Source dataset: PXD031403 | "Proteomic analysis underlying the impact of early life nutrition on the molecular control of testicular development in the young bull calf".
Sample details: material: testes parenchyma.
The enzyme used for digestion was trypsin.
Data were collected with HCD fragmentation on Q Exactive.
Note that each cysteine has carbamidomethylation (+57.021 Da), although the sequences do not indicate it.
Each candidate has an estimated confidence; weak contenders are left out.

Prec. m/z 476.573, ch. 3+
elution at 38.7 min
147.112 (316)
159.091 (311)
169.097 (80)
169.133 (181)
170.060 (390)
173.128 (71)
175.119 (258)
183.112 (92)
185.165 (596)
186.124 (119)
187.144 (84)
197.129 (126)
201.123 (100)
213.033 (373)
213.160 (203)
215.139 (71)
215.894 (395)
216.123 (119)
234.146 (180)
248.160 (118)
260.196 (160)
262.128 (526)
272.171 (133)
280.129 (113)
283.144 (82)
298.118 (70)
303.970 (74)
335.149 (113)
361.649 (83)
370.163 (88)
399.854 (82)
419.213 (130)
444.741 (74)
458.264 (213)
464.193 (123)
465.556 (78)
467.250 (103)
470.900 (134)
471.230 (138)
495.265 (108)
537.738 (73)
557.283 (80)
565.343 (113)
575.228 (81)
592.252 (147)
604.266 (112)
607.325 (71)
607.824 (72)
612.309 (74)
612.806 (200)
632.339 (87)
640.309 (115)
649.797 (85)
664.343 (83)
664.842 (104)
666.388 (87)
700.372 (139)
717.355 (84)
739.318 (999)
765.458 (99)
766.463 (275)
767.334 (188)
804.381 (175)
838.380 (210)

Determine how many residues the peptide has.
11 amino acid residues.

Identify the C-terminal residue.
K (lysine).

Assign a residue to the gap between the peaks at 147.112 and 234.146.
A residue mass of 87.032, that of serine (S), matches the observed gap of 87.034.

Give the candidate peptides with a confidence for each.
WQYLHHELSSK
P(correct): 98%

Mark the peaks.
147.112	y1
159.091	Imm-W
612.806	y10-NH3++
234.146	y2
700.372	y6
471.230	p-NH3+++ M+1
470.900	p-NH3+++
419.213	y7++
467.250	y8-NH3++
557.283	y9++
612.309	y10-H2O++
298.118	b2-NH3

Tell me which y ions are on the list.
y1, y2, y6, y7 and y9.

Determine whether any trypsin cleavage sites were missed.
There are none.

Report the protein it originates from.
Nesprin-2 (SYNE2, F1MF78), residues 4457 to 4467.

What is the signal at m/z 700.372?
m/z: 700.372 | Ion: y6 | Description: the last 6 residues (HELSSK), charge 1+